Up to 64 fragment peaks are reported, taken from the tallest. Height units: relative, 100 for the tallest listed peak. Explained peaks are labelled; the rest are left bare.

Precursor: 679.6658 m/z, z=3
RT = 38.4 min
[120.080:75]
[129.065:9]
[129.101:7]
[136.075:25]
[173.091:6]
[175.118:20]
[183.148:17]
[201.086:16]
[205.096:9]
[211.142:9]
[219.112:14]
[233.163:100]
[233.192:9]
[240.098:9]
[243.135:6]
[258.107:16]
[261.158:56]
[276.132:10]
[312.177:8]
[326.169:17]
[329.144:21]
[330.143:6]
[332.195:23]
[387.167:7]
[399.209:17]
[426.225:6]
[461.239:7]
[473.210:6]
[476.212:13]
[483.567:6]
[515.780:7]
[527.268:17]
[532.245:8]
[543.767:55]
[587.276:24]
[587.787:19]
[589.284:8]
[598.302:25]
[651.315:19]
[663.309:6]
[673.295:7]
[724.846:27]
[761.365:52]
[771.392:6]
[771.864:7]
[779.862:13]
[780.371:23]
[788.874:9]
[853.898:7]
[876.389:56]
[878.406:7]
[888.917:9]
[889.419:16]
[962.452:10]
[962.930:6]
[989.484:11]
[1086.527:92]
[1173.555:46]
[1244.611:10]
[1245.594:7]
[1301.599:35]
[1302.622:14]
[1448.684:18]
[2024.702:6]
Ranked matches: unassigned
Observed mass: 2035.976 Da

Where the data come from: The proteins were cleaved with trypsin. Fragmentation: HCD; instrument: Orbitrap Exploris 480.